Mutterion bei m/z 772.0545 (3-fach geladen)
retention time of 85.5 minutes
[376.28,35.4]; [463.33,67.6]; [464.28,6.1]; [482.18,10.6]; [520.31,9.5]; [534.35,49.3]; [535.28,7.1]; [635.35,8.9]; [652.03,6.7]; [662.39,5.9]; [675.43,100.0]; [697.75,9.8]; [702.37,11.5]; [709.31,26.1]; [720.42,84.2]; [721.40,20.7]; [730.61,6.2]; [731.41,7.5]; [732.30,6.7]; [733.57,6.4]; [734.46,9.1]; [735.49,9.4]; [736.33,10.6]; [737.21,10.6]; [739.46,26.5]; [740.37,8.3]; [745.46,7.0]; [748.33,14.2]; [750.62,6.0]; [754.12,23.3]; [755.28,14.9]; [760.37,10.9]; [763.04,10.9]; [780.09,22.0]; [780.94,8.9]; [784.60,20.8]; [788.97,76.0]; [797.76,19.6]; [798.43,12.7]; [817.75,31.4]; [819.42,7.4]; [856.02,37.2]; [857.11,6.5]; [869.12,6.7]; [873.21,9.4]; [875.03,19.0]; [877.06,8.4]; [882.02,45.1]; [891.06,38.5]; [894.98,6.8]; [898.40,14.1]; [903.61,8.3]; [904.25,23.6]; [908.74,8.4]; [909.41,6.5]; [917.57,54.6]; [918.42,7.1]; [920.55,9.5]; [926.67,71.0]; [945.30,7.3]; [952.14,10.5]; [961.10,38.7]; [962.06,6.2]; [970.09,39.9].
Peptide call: LFTAHNNM(ox)TNYATVWASK(tmt) (prob. 0.99)
PTMs: oxidation on M8 and a TMT 6/10/11-plex tag on K18; Chemical formula: C101[13C]4H157N26[15N]O30S; Monoisotopic mass: 2313.1415 Da; Matched intensity: 55%; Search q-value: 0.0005; Species: Homo sapiens; Observed mass: 2313.142 Da; Stretches of unproven order: L1-H5, N10-Y11
Ion assignments:
[376.28,35.4] <y1>; [463.33,67.6] <y2>; [464.28,6.1] <y2 13C>; [482.18,10.6] <unassigned>; [520.31,9.5] <unassigned>; [534.35,49.3] <y3>; [535.28,7.1] <y3 13C>; [635.35,8.9] <y9++>; [652.03,6.7] <unassigned>; [662.39,5.9] <b11++>; [675.43,100.0] <unassigned>; [697.75,9.8] <b12++>; [702.37,11.5] <y4-H2O>; [709.31,26.1] <unassigned>; [720.42,84.2] <y4>; [721.40,20.7] <y4 13C>; [730.61,6.2] <unassigned>; [731.41,7.5] <unassigned>; [732.30,6.7] <unassigned>; [733.57,6.4] <unassigned>; [734.46,9.1] <unassigned>; [735.49,9.4] <unassigned>; [736.33,10.6] <unassigned>; [737.21,10.6] <unassigned>; [739.46,26.5] <b13-H2O++>; [740.37,8.3] <unassigned>; [745.46,7.0] <unassigned>; [748.33,14.2] <b13++>; [750.62,6.0] <unassigned>; [754.12,23.3] <unassigned>; [755.28,14.9] <unassigned>; [760.37,10.9] <unassigned>; [763.04,10.9] <unassigned>; [780.09,22.0] <unassigned>; [780.94,8.9] <unassigned>; [784.60,20.8] <unassigned>; [788.97,76.0] <b14-H2O++>; [797.76,19.6] <b14++>; [798.43,12.7] <b7>; [817.75,31.4] <unassigned>; [819.42,7.4] <y5>; [856.02,37.2] <unassigned>; [857.11,6.5] <unassigned>; [869.12,6.7] <unassigned>; [873.21,9.4] <y13++>; [875.03,19.0] <unassigned>; [877.06,8.4] <unassigned>; [882.02,45.1] <b15-H2O++>; [891.06,38.5] <b15++>; [894.98,6.8] <unassigned>; [898.40,14.1] <unassigned>; [903.61,8.3] <y6-NH3>; [904.25,23.6] <unassigned>; [908.74,8.4] <unassigned>; [909.41,6.5] <unassigned>; [917.57,54.6] <unassigned>; [918.42,7.1] <unassigned>; [920.55,9.5] <y6>; [926.67,71.0] <b16++>; [945.30,7.3] <b8>; [952.14,10.5] <unassigned>; [961.10,38.7] <b17-H2O++>; [962.06,6.2] <unassigned>; [970.09,39.9] <b17++>.

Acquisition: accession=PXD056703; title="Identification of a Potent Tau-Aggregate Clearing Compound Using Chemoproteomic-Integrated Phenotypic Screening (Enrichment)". Sample organism: Homo sapiens. Protease used: trypsin. Spectra were recorded on Orbitrap Fusion Lumos using CID fragmentation. Fragment masses are of low resolution, good to about 0.5 m/z.